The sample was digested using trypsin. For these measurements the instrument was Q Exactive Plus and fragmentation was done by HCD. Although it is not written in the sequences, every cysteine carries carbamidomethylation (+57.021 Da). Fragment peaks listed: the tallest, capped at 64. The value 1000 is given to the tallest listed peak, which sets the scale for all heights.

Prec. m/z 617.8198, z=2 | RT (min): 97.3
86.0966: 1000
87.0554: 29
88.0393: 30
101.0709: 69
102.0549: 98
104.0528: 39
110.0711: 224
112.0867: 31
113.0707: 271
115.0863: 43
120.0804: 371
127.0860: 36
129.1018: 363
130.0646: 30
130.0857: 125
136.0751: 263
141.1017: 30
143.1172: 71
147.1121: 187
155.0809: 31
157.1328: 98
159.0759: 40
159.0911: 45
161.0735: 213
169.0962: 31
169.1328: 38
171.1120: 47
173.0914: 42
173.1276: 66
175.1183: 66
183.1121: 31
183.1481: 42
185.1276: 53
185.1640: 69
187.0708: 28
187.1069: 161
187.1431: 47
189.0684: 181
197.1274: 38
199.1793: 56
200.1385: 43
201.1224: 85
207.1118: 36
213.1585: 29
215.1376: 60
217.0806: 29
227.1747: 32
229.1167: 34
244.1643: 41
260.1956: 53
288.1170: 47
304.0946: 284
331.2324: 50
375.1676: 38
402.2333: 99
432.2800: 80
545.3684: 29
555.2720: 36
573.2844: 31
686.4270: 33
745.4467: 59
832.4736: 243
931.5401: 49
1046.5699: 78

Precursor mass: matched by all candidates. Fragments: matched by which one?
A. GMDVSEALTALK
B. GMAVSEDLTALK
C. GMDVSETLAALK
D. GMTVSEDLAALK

A, sequence GMDVSEALTALK. Matched fragment ions of the b and y series: 11 for A, 7 for B, 9 for C and 5 for D.

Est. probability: 99%
Ions assigned: 86.0966 imm. L/I | 88.0393 imm. D | 102.0549 imm. E | 104.0528 imm. M | 129.1018 y1-H2O+ | 130.0857 y1-NH3+ | 147.1121 y1+ | 155.0809 int TA-H2O | 157.1328 int AL-CO | 161.0735 a2+ | 169.0962 int VS-H2O | 173.0914 int TA | 185.1276 int AL | 187.1069 int VS | 187.1431 int LT-CO | 189.0684 b2+ | 197.1274 int LT-H2O | 215.1376 int LT | 217.0806 int SE | 260.1956 y2+ | 288.1170 int SEA | 304.0946 b3+ | 331.2324 y3+ | 432.2800 y4+ | 545.3684 y5+ | 745.4467 y7+ | 832.4736 y8+ | 931.5401 y9+ | 1046.5699 y10+